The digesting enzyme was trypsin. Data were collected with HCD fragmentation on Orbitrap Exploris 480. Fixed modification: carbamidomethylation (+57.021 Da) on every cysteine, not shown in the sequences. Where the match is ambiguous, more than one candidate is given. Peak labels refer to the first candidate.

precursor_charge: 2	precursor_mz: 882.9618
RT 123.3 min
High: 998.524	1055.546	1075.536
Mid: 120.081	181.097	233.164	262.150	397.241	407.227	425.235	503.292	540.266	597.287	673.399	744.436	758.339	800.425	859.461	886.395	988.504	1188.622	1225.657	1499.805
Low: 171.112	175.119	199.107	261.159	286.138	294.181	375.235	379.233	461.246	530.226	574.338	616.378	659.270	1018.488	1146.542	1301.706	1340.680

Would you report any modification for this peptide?
Yes, cyclisation to pyroglutamate on the N-terminus.

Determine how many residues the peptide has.
Residues: 18.

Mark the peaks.
175.119 -> y1, 461.246 -> y5, 800.425 -> y8, 998.524 -> y10, 1055.546 -> y11, 1225.657 -> y13, 1340.680 -> y14, 425.235 -> b4, 540.266 -> b5, 597.287 -> b6, 407.227 -> b4-H2O, 397.241 -> a4, 171.112 -> internal GL, 181.097 -> internal PT-H2O, 199.107 -> internal PT, 286.138 -> internal IDG

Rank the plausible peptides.
(pyro)-QLSIDGLGPTPELGTAGR
Conf.: 0.99
Likely also present: FLPSVMDEVQPTLLSEDAGLQISR, 3+, precursor 882.45. Ions: 261.159 -> b2, 262.150 -> y2, 375.235 -> y3, 503.292 -> y4, 616.378 -> y5, 673.399 -> y6, 744.436 -> y7, 859.461 -> y8, 988.504 -> y9, 1018.488 -> b9, 1075.536 -> y10, 1146.542 -> b10, 1188.622 -> y11, 1301.706 -> y12, 1499.805 -> y14